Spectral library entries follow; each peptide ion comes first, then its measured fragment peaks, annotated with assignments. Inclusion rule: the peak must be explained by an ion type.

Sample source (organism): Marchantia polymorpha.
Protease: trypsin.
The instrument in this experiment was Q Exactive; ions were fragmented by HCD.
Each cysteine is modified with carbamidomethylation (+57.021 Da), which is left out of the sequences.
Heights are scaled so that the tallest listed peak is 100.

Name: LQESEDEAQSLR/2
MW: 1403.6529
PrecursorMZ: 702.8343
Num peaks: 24
101.072 21 imm(Q)
112.088 3 imm(R-NH3)
173.131 4 int(SL-CO)
175.120 15 y1
199.072 4 int(ES-H2O)
201.124 8 int(SL)
214.157 10 a2
217.083 7 int(ES)
225.124 38 b2-NH3
230.114 3 int(QE-CO)
242.150 100 b2
258.110 11 int(QE)
288.205 6 y2
329.182 4 int(QSL)
371.194 15 b3
375.234 16 y3
503.294 12 y4
574.334 20 y5
637.288 22 y11-H2O++
818.400 29 y7
947.446 17 y8
1034.479 52 y9
1145.504 17 y10-H2O
1163.519 82 y10
How sure: high

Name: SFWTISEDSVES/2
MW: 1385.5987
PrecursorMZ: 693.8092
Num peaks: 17
102.055 58 imm(E)
106.050 29 y1
120.081 57 imm(F)
159.092 83 imm(W)
207.113 35 a2
217.082 100 y2-H2O
235.090 12 y2
235.108 21 b2
332.110 15 int(SED)
334.155 7 y3
419.141 7 int(SEDS)
421.189 12 b3
504.224 34 b4-H2O
522.236 25 b4
617.307 20 b5-H2O
635.320 7 b5
722.341 8 b6
How sure: high